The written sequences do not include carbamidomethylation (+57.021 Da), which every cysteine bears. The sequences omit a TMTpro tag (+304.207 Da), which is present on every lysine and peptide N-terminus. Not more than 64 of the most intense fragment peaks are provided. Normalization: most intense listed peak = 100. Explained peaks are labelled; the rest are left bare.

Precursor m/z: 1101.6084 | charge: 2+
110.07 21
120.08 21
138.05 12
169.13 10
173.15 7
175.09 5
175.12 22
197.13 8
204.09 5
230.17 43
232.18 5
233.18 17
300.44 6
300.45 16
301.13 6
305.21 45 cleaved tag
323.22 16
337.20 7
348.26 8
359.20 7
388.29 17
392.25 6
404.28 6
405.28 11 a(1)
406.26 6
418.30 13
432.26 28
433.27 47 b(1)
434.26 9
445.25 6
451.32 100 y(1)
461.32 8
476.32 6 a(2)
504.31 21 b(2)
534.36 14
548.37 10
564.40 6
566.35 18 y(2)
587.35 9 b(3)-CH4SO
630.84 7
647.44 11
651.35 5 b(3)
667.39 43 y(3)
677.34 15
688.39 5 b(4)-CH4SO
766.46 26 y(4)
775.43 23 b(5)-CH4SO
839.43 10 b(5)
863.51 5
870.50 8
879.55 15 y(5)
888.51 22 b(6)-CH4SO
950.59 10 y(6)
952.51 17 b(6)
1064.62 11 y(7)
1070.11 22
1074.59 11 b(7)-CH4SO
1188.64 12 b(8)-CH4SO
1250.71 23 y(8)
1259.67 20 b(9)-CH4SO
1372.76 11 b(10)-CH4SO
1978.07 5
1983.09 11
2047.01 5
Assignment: QAM(ox)TSIWNALVTDK
Est. probability: 0.99
PTMs: oxidation on M3; Calculated mass: 2201.2011 Da; Mass error: +0.5 ppm; Intensity explained: 53%; Bond coverage: 12 of 13; Protein match: Proteasome adapter and scaffold protein ECM29 (ECPAS, Q5VYK3); Protein positions: 1140-1153; Taxon: Homo sapiens; Observed mass: 2201.202 Da; Residues whose order the peaks leave open: T4-S5

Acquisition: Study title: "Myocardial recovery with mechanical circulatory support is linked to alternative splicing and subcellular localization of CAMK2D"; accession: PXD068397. organism=Homo sapiens. Enzyme: trypsin. Instrument = Q Exactive HF-X. Fragment m/z values are singly charged equivalents where a charge could be assigned, and as recorded otherwise.